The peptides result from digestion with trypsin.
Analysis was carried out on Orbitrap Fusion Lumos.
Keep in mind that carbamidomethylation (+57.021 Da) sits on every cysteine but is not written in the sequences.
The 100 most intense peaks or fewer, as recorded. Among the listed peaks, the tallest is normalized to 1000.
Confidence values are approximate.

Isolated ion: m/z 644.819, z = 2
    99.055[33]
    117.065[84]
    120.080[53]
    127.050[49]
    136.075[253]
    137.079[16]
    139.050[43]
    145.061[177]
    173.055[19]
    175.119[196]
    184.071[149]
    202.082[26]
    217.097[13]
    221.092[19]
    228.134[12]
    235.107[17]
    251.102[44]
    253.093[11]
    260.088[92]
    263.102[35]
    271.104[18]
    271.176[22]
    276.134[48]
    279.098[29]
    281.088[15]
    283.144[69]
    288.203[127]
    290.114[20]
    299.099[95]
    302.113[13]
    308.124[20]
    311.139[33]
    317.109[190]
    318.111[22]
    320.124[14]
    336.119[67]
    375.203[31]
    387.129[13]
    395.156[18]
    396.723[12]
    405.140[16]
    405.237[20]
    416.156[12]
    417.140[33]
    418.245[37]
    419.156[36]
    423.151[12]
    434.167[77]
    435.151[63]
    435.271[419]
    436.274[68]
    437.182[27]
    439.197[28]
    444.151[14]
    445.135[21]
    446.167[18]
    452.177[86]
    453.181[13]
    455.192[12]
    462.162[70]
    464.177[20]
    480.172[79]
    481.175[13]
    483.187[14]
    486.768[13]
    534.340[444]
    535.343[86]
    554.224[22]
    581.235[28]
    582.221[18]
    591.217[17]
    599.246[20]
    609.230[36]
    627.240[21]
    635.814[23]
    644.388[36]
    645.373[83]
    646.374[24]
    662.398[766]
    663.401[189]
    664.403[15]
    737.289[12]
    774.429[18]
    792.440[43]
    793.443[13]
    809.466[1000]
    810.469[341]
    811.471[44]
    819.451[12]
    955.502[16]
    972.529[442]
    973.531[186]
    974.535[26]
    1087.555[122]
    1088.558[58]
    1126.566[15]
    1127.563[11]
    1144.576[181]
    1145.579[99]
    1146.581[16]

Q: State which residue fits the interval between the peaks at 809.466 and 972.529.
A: That is a gap of 163.063, so it matches tyrosine (Y) (residue mass 163.063).

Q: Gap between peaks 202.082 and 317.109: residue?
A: Gap: 115.027 | Match: aspartate (D) | Residue mass: 115.027

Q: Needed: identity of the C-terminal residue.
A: Arginine, symbol R.

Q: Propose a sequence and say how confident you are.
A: GSGDYFQVFLR
Confidence: 0.99

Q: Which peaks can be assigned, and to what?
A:
- 117.065: a2
- 120.080: imm(F)
- 127.050: b2-H2O
- 136.075: imm(Y)
- 137.079: imm(Y) 13C
- 145.061: b2
- 173.055: int(GD)
- 175.119: y1
- 184.071: b3-H2O
- 202.082: b3
- 228.134: int(QV)
- 251.102: int(DY-CO)
- 260.088: int(SGD)
- 271.176: y2-NH3
- 276.134: int(FQ)
- 279.098: int(DY)
- 283.144: int(YF-CO)
- 288.203: y2
- 299.099: b4-H2O
- 311.139: int(YF)
- 317.109: b4
- 318.111: b4 13C
- 336.119: int(GDY)
- 375.203: int(FQV)
- 396.723: y6-NH3 2+
- 405.237: y6 2+
- 418.245: y3-NH3
- 423.151: int(SGDY)
- 435.271: y3
- 436.274: y3 13C
- 439.197: int(YFQ)
- 452.177: a5
- 453.181: a5 13C
- 462.162: b5-H2O
- 480.172: b5
- 481.175: b5 13C
- 483.187: int(GDYF)
- 486.768: y7 2+
- 534.340: y4
- 535.343: y4 13C
- 554.224: int(DYFQ)
- 599.246: a6
- 609.230: b6-H2O
- 627.240: b6
- 635.814: parent-H2O 2+
- 662.398: y5
- 663.401: y5 13C
- 664.403: y5 13C2
- 737.289: b7-H2O
- 792.440: y6-NH3
- 793.443: y6-NH3 13C
- 809.466: y6
- 810.469: y6 13C
- 811.471: y6 13C2
- 955.502: y7-NH3
- 972.529: y7
- 973.531: y7 13C
- 974.535: y7 13C2
- 1087.555: y8
- 1088.558: y8 13C
- 1126.566: y9-H2O
- 1127.563: y9-H2O 13C
- 1144.576: y9
- 1145.579: y9 13C
- 1146.581: y9 13C2